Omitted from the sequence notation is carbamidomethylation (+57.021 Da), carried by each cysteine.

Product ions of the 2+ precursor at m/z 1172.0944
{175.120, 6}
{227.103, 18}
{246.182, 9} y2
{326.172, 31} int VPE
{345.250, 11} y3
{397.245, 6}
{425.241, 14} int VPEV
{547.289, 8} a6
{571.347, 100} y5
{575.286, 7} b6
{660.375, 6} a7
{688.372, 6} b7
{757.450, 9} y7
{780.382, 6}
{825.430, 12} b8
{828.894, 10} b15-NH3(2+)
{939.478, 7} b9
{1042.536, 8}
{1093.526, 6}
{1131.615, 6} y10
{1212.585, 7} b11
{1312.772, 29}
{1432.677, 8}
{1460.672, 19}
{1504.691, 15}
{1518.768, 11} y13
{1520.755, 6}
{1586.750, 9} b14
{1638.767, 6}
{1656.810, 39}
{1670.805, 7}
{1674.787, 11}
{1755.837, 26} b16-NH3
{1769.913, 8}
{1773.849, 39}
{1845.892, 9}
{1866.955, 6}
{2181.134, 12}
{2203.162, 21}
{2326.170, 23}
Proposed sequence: YPGGTVIHNCITSWSVPEVVK (prob. 90%)
Mods: only the fixed ones
Chemical formula: C106H163N27O31S
Intensity explained: 48%
Bond coverage: 9 of 20
Taxon: Streptomyces rimosus
Measured neutral mass: 2342.174 Da

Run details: In terms of species, the sample is from Streptomyces rimosus subsp. rimosus. Sample details: material: cells. Protease: trypsin. Acquired on Q Exactive HF. Processing: isotope clusters collapsed and converted to charge 1; other peaks left as measured.